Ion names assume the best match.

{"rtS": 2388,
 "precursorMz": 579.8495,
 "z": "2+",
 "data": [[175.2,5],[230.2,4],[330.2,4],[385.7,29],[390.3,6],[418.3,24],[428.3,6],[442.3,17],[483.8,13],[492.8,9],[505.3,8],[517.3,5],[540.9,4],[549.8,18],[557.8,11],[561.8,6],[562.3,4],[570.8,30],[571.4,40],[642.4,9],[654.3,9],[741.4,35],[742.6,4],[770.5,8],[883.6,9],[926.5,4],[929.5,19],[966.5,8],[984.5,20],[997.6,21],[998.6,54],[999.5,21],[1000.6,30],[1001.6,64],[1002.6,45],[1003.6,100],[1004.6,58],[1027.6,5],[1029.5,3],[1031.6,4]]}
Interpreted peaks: 175.2 (y1+), 517.3 (y4+), 654.3 (y5+), 741.4 (y6+), 418.3 (b1+), 505.3 (b2+), 642.4 (b3+), 770.5 (b4+), 385.7 (b4++), 883.6 (b5+), 442.3 (b5++), 984.5 (b6+), 492.8 (b6++), 966.5 (b6-H2O+), 390.3 (a1+), 570.8 (parent-H2O++)
Top hit: (tmtpro)-LSHQITR
Confidence: 99%
Modified residues: a TMTpro tag on the N-terminus
Calculated mass: 1157.6841 Da
Precursor error: +0.3 ppm
Bonds covered: 6 of 6
Residues whose order the peaks leave open: none

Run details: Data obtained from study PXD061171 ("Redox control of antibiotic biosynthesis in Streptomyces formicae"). Material from Streptomyces formicae was analysed. Conditions of this sample: material: whole-cell biomass; medium: SFM agar; time: 5 days growth. Enzyme: trypsin. MS2 spectra: CID, acquired on Orbitrap Eclipse. MS2 resolution: low (0.5 m/z tolerance).